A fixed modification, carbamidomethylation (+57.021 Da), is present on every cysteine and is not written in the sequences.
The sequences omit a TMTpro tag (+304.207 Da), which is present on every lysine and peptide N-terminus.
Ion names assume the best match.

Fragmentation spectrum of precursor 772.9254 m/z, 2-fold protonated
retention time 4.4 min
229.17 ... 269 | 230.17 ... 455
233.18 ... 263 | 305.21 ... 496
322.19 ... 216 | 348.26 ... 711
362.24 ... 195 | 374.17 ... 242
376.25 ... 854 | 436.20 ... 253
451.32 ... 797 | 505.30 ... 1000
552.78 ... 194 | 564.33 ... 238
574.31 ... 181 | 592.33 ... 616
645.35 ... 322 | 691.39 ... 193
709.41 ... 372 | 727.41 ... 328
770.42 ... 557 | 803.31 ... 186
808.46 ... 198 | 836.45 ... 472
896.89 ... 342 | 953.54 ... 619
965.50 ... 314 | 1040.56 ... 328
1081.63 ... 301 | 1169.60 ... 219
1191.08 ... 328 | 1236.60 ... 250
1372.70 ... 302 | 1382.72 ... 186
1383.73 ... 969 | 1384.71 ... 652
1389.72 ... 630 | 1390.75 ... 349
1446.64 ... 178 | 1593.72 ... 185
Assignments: 451.32 -> y(1), 709.41 -> y(3), 953.54 -> y(5), 1040.56 -> y(6), 1169.60 -> y(7), 376.25 -> b(1), 505.30 -> b(2), 592.33 -> b(3), 836.45 -> b(5), 965.50 -> b(6), 691.39 -> y(3)-H2O, 574.31 -> b(3)-H2O, 348.26 -> a(1), 564.33 -> a(3), 808.46 -> a(5), 374.17 -> int(PFE), 305.21 -> intact tag
Candidate: AESPFEEK
P(correct): 99%
Calculated mass: 1543.8379 Da; Explained intensity: 50%; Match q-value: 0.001; Protein: Microtubule-associated protein 1B (MAP1B, P46821); Residues: 1425-1432; Organism: Homo sapiens; Cleavage: one end was not made by the enzyme

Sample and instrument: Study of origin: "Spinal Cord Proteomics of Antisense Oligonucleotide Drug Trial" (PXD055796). The sample was prepared from Homo sapiens. Conditions of this sample: run type: fraction series; material: spinal cord tissue; extract: high-pH reversed-phase peptide fraction; fraction: 56. Protease: trypsin. The instrument in this experiment was Orbitrap Astral; ions were fragmented by HCD.